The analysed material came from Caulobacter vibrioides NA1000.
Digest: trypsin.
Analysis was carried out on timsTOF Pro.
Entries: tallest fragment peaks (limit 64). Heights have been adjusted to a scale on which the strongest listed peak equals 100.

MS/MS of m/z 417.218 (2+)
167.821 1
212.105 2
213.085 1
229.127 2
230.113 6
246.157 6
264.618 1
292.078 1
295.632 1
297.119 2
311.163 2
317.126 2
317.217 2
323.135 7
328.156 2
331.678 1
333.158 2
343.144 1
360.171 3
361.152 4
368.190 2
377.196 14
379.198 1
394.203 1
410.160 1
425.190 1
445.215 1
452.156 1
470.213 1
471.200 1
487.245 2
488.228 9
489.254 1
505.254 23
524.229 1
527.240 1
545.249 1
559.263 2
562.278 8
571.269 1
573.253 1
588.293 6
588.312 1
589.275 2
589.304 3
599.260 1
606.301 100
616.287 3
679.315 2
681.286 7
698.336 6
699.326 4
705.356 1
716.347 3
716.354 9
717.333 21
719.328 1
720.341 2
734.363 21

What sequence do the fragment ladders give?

Charge 2+ and m/z 417.218 put the neutral mass of the precursor at 832.421 Da.

y fragments, read from the C-terminus, starting with one water and one proton (19.018):
y2 246.157: +227.139 = tentatively A + R, or L/I + N, or Q + V, order unknown
y3 377.196: +131.039 = M
y4 505.254: +128.058 = Q
y5 606.301: +101.047 = T
y6 734.363: +128.062 = Q
MH+ minus the last y ion: 99.07 = V

The steps fix VQTQM<227.139>, where a mass stands for residues that they leave open.

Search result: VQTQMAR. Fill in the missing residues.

AR weighs 227.138, for the gap of 227.139.
Total: 832.423 Da calculated, 832.421 Da from the precursor.

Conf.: confident
Assigned peaks:
  212.105 int QT-H2O
  229.127 y2-NH3
  230.113 int QT
  246.157 y2
  343.144 int TQM-H2O
  360.171 y3-NH3
  361.152 int TQM
  377.196 y3
  487.245 y4-H2O
  488.228 y4-NH3
  505.254 y4
  589.275 y5-NH3
  606.301 y5
  716.354 y6-H2O
  717.333 y6-NH3
  734.363 y6